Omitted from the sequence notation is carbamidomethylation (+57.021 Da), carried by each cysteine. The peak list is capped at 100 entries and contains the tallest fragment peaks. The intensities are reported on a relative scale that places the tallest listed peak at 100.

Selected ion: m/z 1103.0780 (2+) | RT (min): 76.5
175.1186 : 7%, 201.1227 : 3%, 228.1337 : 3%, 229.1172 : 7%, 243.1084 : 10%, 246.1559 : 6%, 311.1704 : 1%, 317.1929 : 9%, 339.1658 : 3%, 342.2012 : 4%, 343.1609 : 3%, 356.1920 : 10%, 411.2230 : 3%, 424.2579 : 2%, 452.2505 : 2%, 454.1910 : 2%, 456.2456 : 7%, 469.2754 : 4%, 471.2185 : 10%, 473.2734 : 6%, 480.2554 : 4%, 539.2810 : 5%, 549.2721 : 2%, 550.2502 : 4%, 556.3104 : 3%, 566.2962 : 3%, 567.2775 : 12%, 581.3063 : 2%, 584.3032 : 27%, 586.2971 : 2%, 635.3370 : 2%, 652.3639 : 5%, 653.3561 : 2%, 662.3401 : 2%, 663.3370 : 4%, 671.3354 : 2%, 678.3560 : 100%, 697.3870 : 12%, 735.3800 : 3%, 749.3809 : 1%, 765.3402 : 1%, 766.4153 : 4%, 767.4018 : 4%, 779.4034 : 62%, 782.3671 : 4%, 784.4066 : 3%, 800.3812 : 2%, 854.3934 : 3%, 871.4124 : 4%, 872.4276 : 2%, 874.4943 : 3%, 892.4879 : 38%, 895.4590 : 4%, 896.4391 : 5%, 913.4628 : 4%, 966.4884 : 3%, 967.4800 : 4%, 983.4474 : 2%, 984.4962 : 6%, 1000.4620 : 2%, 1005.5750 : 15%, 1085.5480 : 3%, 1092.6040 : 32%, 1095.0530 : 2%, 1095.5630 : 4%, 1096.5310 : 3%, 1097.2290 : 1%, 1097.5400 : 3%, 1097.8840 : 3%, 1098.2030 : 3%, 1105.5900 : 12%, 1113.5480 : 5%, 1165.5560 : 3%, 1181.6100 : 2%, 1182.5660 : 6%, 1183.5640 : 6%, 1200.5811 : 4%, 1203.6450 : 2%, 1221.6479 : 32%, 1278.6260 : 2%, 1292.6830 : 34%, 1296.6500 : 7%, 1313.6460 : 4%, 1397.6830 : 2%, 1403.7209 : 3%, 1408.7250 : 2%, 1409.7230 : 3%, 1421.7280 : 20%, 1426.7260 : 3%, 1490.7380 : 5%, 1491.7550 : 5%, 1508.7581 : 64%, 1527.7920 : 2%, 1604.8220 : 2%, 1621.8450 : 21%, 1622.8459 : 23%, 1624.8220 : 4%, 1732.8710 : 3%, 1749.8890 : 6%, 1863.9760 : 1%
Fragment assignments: y1+ at 175.1186, a2+ at 201.1227, internal LN at 228.1337, b2+ at 229.1172, internal NQ at 243.1084, y2+ at 246.1559, y3+ at 317.1929, b3+ at 342.2012, internal DLN at 343.1609, internal LNQ at 356.1920, b4+ at 456.2456, internal LNQL at 469.2754, internal DLNQ at 471.2185, y4+ at 480.2554, a5+ at 556.3104, b5-H2O+ at 566.2962, b5-NH3+ at 567.2775, y5+ at 581.3063, b5+ at 584.3032, y6+ at 678.3560, b6+ at 697.3870, b7-H2O+ at 766.4153, y7+ at 779.4034, y8+ at 892.4879, b8-H2O+ at 895.4590, b8-NH3+ at 896.4391, b8+ at 913.4628, b9-H2O+ at 966.4884, b9-NH3+ at 967.4800, b9+ at 984.4962, y9+ at 1005.5750, a10+ at 1085.5480, y10+ at 1092.6040, b10+ at 1113.5480, b11-H2O+ at 1182.5660, b11-H2O+ iso1 at 1183.5640, b11+ at 1200.5811, y11-H2O+ at 1203.6450, y11+ at 1221.6479, y12+ at 1292.6830, b12+ at 1313.6460, y13-H2O+ at 1403.7209, b13-H2O+ at 1408.7250, b13-NH3+ at 1409.7230, y13+ at 1421.7280, b13+ at 1426.7260, y14-H2O+ at 1490.7380, y14+ at 1508.7581, b14+ at 1527.7920, y15-NH3+ at 1604.8220, y15+ at 1621.8450, y15+ iso1 at 1622.8459, y16-NH3+ at 1732.8710, y16+ at 1749.8890
Match: IDLNQLSEAESLLTPTYAAR, firm, 99%
PTMs: none
Error: +4.1 ppm
Protein: Glutamate decarboxylase (gad, P73043)
Protein positions: 6-25
Species: Synechocystis sp.
Neutral mass: 2204.141 Da
Residues whose order the peaks leave open: I1-D2

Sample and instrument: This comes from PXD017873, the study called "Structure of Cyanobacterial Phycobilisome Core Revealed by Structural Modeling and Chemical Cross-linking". The sample was obtained from Synechocystis sp. PCC 6803 substr. GT-S. Enzymatic digestion was performed using trypsin. Data acquired on Q Exactive HF.